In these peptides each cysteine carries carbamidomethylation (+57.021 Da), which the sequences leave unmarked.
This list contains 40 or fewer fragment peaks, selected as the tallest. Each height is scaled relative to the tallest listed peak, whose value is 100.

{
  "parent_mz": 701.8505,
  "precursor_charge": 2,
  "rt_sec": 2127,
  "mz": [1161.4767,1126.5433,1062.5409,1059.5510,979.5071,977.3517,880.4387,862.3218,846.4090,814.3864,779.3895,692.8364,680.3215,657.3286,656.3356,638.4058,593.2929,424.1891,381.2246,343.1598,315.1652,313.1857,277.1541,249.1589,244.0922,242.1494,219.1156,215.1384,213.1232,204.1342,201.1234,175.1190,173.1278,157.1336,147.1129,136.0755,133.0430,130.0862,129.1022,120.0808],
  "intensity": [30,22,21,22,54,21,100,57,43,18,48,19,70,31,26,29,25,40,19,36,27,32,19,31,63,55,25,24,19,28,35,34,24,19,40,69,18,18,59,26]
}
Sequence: (ac)-AVSGTVTSYNPHK
Confidence: fairly high, 90%
Modifications: acetylation on the N-terminus
Molecular formula: C61H95N17O21
Calculated monoisotopic mass: 1401.6888 Da
Mass error: -1.7 ppm
Intensity explained: 21%
Bonds covered: 4 of 12
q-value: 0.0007
Neutral mass: 1401.686 Da
Order taken from the database: A1-V2, S3-V6, T7-N10, P11-H12
Interpreted peaks: 129.10 y1-H2O, 130.09 y1-NH3, 136.08 imm. Y, 147.11 y1, 213.12 b2, 381.22 y3, 692.84 precursor-H2O++, 846.41 y7

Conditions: Cleavage enzyme: trypsin. Fragmentation used: HCD.